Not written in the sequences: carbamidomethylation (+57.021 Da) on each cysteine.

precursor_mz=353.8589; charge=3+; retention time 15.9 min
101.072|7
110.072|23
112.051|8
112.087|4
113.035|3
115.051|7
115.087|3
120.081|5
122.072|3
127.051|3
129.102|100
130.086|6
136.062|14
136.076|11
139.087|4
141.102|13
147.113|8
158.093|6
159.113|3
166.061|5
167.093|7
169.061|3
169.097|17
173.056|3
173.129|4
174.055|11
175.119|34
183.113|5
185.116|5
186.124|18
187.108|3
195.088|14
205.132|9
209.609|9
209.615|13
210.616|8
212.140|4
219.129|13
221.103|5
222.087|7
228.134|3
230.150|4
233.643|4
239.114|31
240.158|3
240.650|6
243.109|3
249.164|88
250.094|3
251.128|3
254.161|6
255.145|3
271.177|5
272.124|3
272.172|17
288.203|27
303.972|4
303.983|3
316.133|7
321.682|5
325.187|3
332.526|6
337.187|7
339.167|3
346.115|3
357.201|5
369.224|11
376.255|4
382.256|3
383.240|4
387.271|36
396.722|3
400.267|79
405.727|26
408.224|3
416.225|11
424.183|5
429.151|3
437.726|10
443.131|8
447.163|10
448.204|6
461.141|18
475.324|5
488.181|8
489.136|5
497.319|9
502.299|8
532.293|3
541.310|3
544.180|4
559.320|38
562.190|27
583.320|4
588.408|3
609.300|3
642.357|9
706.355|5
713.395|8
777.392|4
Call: GKPAM(ox)GDVLR [0.99]
Molecular formula: C44H78N14O14S; Calculated monoisotopic mass: 1058.5543 Da; Precursor error: +0.6 ppm; Bond coverage: 8 of 9; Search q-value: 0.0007; Protein: FMR1-interacting protein NUFIP2 (Nufip2, Q5F2E7); Protein positions: 292-301; Observed mass: 1058.555 Da
Fragment annotation:
112.09	R-NH3 immonium
158.09	y1-NH3
169.10	b2-NH3
175.12	y1
186.12	b2
251.13	b5++
271.18	y2-NH3
272.12	internal-GDV
288.20	y2
316.13	internal-PAM(ox)
332.53	p-CH4SO+++
337.19	b4-NH3
387.27	y3
405.73	y8-CH4SO++
437.73	y8++
488.18	internal-PAM(ox)GD
502.30	y4
541.31	y5-H2O
559.32	y5
609.30	b7-CH4SO
642.36	y6-CH4SO
706.36	y6
713.40	y7-CH4SO
777.39	y7

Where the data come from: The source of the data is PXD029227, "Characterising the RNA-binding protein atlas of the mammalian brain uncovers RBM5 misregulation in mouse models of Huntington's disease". Biological source: Mus musculus. Recorded for this sample: material: brain hemisphere dissociated cells; genotype: wild type (R6/2 littermate); treatment: UV cross-linked (254 nm); extract: oligo(dT) pull-down of RNA-bound peptides; method: Q Exactive HF, C18 nanoLC, DDA. The peptides come from proteins digested with trypsin. Fragmentation was done with HCD.